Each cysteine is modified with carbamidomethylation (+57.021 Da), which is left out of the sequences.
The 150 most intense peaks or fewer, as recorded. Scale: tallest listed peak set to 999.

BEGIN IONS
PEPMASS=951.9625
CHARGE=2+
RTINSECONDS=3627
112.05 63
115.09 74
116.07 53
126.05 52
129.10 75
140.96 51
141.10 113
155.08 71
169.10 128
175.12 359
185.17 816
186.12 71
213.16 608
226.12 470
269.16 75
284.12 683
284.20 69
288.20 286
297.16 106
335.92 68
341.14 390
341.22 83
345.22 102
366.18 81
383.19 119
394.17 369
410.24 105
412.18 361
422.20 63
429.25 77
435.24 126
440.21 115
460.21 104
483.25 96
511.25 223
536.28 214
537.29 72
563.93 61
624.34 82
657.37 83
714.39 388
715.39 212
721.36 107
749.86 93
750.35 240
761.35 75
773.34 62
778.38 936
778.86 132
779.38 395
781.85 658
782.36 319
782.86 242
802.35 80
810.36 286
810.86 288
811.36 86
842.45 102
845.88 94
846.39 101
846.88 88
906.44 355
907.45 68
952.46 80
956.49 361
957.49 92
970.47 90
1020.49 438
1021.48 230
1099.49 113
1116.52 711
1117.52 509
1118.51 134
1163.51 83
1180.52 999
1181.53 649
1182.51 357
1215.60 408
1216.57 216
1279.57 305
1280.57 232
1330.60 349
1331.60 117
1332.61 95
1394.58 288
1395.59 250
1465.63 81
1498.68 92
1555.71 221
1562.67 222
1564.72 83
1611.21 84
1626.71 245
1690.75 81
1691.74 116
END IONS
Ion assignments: y1 at 175.12; y2 at 288.20; y3 at 435.24; y4 at 536.28; y6 at 721.36; y7 at 778.38; y8 at 906.44; y9 at 1020.49; y10 at 1180.52; y11 at 1279.57; y12 at 1394.58; y13 at 1465.63; y14^2+ at 781.85; y15^2+ at 810.36; y16 at 1690.75; y16^2+ at 845.88; b2 at 213.16; b3 at 284.20; b4 at 341.22; b7 at 624.34; y7-CH4SO at 714.39; y7-NH3 at 761.35; y8-CH4SO at 842.45; y9-CH4SO at 956.49; y10-NH3 at 1163.51; y12-CH4SO at 1330.60; y14-NH3^2+ at 773.34; y15-CH4SO at 1555.71; a2 at 185.17; int(PA-CO) at 141.10; int(GP) at 155.08; int(PA) at 169.10; int(AGP) at 226.12; int(PAD) at 284.12; int(AGPA) at 297.16; int(GPAD) at 341.14; int(PADV) at 383.19; y4 isotope at 537.29; y7-CH4SO isotope at 715.39; y14^2+ isotope at 782.36; y14^2+ 2nd isotope at 782.86; y15^2+ isotope at 810.86; y15^2+ 2nd isotope at 811.36; y9-CH4SO isotope at 957.49; y10 isotope at 1181.53; y11 isotope at 1280.57; y12-CH4SO isotope at 1331.60; y12-CH4SO 2nd isotope at 1332.61; y12 isotope at 1395.59; y16 isotope at 1691.74
Assignment: LVAGPADVCNQGGQTM[+15.9949]LR
How sure: 99%
Chemical formula: C77H131N25O27S2
Monoisotopic mass: 1901.9088 Da
Explained intensity: 66%
Cleavages seen: 15 of 17
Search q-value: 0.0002
Measured neutral mass: 1901.910 Da
Order taken from the database: L1-V2, G13-Q14

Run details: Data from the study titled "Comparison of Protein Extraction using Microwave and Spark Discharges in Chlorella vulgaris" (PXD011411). Sample organism: Chlorella vulgaris. Conditions of this sample: material: whole cells; treatment: spark discharge; extract: pellet; time: directly processed. The peptides come from proteins digested with trypsin. Instrument: Q Exactive (fragmentation by HCD).